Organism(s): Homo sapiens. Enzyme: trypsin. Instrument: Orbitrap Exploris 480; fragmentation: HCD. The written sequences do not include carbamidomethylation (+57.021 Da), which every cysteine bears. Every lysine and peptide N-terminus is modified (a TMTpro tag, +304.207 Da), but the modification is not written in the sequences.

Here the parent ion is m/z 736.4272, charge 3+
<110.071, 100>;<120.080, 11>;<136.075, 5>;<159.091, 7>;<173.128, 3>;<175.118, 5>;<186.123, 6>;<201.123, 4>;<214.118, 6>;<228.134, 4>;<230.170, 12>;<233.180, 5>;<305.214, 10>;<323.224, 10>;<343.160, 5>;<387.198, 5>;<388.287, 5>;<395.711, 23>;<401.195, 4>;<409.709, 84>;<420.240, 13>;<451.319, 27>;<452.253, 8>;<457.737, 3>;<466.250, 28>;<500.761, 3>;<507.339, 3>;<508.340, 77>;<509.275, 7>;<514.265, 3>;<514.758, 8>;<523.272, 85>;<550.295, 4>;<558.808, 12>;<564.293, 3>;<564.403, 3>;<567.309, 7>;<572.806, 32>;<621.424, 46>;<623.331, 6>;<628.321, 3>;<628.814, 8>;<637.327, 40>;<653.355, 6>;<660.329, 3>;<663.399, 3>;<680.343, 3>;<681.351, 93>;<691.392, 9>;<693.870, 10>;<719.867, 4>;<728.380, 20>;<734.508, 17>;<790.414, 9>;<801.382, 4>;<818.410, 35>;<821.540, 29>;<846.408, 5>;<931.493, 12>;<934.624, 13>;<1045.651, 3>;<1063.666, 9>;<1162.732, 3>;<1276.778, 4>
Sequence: DFNHINVELSLLGK
ID confidence: secure
Modifications: only the fixed ones
Share of listed intensity explained: 86%
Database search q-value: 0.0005
Protein: Large ribosomal subunit protein uL6 (RPL9, P32969)
Observed mass: 2206.260 Da
Residues whose order the peaks leave open: none
Peak annotations:
110.071 H immonium
120.080 F immonium
173.128 int(LS-28)
186.123 int(NV-28)
201.123 int(LS)
214.118 int(NV)
228.134 int(IN)
305.214 whole tag
343.160 int(NVE)
401.195 b4-17^2
409.709 b4^2
420.240 b1
451.319 y1
457.737 b5-17^2
466.250 b5^2
508.340 y2
514.265 b6-18^2
514.758 b6-17^2
523.272 b6^2
564.293 b7-17^2
567.309 b2
572.806 b7^2
621.424 y3
628.321 b8-18^2
628.814 b8-17^2
637.327 b8^2
653.355 a3
681.351 b3
693.870 b9^2
728.380 b10-18^2
734.508 y4
790.414 a4
801.382 b4-17
818.410 b4
821.540 y5
931.493 b5
934.624 y6
1045.651 y7-18
1063.666 y7
1162.732 y8
1276.778 y9